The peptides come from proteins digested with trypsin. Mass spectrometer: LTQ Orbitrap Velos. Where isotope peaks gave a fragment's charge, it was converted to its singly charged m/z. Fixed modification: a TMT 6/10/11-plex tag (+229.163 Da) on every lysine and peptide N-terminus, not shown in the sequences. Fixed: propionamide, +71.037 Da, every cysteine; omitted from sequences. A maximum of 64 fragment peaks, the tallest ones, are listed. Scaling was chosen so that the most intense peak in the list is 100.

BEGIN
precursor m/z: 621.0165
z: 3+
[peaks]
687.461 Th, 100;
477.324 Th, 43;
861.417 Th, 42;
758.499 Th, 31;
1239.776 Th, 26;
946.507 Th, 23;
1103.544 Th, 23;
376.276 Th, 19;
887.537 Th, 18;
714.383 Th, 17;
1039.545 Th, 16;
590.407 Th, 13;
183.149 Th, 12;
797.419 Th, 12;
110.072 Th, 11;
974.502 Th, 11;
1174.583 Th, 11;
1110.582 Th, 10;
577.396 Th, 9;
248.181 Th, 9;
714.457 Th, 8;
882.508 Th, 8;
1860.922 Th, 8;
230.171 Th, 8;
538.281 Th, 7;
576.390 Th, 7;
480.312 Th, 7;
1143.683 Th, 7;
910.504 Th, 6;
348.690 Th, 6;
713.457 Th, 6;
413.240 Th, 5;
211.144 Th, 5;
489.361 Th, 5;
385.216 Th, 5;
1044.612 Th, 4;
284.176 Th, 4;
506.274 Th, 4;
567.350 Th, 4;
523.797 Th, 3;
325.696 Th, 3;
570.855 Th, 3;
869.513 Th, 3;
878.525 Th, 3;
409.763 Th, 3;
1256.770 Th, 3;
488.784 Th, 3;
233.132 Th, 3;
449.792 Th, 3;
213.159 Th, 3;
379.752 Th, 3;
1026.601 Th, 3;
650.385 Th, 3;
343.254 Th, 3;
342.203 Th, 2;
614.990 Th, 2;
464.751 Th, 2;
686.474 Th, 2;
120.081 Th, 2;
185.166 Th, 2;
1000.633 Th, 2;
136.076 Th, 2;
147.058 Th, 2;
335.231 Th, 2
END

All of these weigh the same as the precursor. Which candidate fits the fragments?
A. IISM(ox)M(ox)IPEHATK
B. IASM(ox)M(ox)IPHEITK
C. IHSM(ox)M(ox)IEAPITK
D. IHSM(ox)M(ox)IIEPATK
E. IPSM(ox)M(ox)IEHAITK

The answer is C, IHSM(ox)M(ox)IEAPITK. b and y ions that find a matching peak: 3 for A, 4 for B, 17 for C, 11 for D and 4 for E.

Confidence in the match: confident
Marked peaks:
110.072  imm(H)
183.149  internal-PI-28
211.144  internal-PI
230.171  whole tag
284.176  b3^2+
335.231  y4-18^2+
343.254  b1
348.690  b4-18^2+
376.276  y1
379.752  y5^2+
477.324  y2
480.312  b2
567.350  b3
590.407  y3
650.385  b4-64
687.461  y4
714.383  b4
758.499  y5
797.419  b5-64
861.417  b5
887.537  y6
910.504  b6-64
946.507  a6
974.502  b6
1000.633  y7
1039.545  b7-64
1103.544  b7
1110.582  b8-64
1174.583  b8